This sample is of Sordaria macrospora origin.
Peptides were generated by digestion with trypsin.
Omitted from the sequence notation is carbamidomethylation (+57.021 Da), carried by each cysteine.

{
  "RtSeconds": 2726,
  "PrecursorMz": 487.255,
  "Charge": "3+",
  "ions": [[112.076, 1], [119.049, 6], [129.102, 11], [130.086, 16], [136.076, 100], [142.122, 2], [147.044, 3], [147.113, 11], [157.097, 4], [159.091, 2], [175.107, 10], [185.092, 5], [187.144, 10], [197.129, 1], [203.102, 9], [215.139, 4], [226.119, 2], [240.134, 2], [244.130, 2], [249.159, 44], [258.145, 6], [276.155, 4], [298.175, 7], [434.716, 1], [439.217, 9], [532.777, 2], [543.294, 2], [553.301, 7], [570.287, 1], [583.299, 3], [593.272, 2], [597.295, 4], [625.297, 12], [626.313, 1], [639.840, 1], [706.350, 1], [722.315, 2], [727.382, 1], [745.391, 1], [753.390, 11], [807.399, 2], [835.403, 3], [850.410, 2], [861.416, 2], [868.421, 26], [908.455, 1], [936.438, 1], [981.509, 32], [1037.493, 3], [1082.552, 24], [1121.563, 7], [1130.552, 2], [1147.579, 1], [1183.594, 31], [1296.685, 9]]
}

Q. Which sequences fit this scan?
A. YLTTLDKWYEK
Confidence: 99%

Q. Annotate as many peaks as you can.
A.
129.102: y1-H2O
130.086: y1-NH3
136.076: Imm-Y
147.113: y1
159.091: Imm-W
175.107: int(TT-CO)
185.092: int(TT-H2O)
187.144: int(LT-CO)
197.129: int(LT-H2O)
203.102: int(TT)
215.139: int(LT)
244.130: int(DK)
249.159: a2
258.145: y2-H2O
276.155: y2
434.716: y6++
439.217: y3
532.777: y8-H2O++
543.294: int(LDKW)
583.299: y9-H2O++
593.272: int(DKWY)
625.297: y4
639.840: y10-H2O++
753.390: y5
850.410: y6-H2O
868.421: y6
981.509: y7
1082.552: y8
1183.594: y9
1296.685: y10

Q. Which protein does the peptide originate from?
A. V-type proton ATPase catalytic subunit A (SMACR_07533, A0A8S8ZUJ3), residues 676 to 686.

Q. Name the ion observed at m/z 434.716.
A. m/z 434.716 = y6++; the last 6 residues (DKWYEK), charge 2+.